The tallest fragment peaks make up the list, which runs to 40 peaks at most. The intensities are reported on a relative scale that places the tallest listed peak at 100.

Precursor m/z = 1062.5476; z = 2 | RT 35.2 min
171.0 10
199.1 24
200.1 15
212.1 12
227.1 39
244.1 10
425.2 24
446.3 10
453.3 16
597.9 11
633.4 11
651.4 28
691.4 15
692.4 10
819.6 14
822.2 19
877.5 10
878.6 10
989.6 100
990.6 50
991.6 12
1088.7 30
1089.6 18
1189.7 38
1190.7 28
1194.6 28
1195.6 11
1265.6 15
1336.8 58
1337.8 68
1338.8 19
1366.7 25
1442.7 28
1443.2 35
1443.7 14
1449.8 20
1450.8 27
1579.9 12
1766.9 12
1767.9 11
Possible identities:
#1 GTAQSTEIFTVGLQTGSGEIK | 90%
Modified residues: none
Error: +2.8 ppm
Cleavages seen: 9 of 20
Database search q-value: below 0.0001
Peak annotations:
- b3-18, 212.1
- y4, 446.3
- y7, 691.4
- y8, 819.6
- y10, 989.6
- y10 13C, 990.6
- y11, 1088.7
- y11 13C, 1089.6
- y12, 1189.7
- y12 13C, 1190.7
- y13, 1336.8
- y14, 1449.8
- y17, 1766.9
- y17 13C, 1767.9

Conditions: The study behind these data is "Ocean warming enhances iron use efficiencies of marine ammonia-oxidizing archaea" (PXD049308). Sample source (organism): Nitrosopumilus maritimus SCM1. Experimental condition: strain: SCM1; material: whole cells; medium: trace metal clean medium with 1 mM ammonia. Protease: trypsin. Instrument for these spectra: Orbitrap Fusion. Low-resolution MS/MS; allow 0.5 m/z on fragment masses.